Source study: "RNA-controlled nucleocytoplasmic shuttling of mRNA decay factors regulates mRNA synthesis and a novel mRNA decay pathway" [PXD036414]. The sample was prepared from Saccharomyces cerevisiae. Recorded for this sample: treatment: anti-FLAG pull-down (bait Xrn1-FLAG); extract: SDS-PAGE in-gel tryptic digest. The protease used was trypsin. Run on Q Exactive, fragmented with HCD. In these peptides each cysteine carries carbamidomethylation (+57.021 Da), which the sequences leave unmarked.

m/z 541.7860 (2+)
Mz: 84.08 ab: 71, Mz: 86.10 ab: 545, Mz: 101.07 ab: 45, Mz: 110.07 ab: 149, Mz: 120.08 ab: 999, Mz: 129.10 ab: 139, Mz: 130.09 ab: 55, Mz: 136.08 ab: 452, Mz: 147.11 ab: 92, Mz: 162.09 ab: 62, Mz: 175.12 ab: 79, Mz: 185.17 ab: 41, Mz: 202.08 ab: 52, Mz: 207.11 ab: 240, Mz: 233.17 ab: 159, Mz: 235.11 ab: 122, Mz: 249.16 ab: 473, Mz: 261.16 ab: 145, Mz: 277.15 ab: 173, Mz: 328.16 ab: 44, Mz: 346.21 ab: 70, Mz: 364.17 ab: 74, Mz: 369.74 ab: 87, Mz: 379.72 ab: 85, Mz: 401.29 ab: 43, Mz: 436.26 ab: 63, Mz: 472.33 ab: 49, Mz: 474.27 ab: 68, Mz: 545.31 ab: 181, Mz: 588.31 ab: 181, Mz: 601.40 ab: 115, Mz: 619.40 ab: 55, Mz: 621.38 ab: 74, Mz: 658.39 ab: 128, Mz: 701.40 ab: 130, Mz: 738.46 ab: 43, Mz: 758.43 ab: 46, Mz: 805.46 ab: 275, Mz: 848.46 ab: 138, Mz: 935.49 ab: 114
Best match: FSFINNVNK
Certainty: 99%
Theoretical neutral mass: 1081.5556 Da
Mass error: +1.7 ppm
Intensity explained: 51%
Bond coverage: 7 of 8
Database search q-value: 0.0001
Fragment assignments: 84.08 = immonium K-NH3; 86.10 = immonium L/I; 120.08 = immonium F; 129.10 = y1-H2O; 130.09 = y1-NH3; 147.11 = y1; 207.11 = a2; 235.11 = b2; 261.16 = y2; 328.16 = NNV internal; 364.17 = b3-H2O; 474.27 = y4; 588.31 = y5; 701.40 = y6; 848.46 = y7; 935.49 = y8
Looks chimeric with: YLFIAQAQK, 2+, precursor 541.31. Ions: 277.15 = b2; 346.21 = y3; 545.31 = y5; 658.39 = y6; 805.46 = y7